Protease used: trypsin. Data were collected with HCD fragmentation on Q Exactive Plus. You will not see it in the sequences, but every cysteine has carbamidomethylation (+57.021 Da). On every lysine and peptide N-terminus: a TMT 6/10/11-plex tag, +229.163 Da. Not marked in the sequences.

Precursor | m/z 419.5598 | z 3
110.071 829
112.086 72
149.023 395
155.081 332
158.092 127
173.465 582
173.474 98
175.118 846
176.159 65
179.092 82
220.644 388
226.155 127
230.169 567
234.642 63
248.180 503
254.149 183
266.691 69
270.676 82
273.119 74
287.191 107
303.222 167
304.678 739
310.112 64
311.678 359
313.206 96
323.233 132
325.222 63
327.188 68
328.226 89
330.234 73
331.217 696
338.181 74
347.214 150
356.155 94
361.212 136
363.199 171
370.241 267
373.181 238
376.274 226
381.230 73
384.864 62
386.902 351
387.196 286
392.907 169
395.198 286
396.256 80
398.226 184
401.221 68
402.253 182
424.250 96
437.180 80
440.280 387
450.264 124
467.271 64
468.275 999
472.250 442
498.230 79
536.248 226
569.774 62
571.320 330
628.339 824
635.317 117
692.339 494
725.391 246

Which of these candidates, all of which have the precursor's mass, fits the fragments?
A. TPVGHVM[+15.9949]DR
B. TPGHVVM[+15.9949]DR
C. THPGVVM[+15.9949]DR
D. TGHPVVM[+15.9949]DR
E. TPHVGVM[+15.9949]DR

C. Matching b and y ions: 5 for A, 7 for B, 11 for C, 7 for D and 6 for E.

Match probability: 0.99
What each peak is: 110.071 (imm H); 112.086 (imm R-NH3); 158.092 (y1-NH3); 175.118 (y1); 230.169 (cleaved tag); 234.642 (b2++); 254.149 (int(PGV)); 273.119 (y2-NH3); 303.222 (a1); 311.678 (b4++); 331.217 (b1); 361.212 (b5++); 363.199 (y7-CH4SO++); 373.181 (y3-CH4SO); 395.198 (y7++); 398.226 (precursor-CH4SO+++); 437.180 (y3); 440.280 (a2); 450.264 (b2-H2O); 468.275 (b2); 472.250 (y4-CH4SO); 536.248 (y4); 571.320 (y5-CH4SO); 628.339 (y6-CH4SO); 635.317 (y5); 692.339 (y6); 725.391 (y7-CH4SO)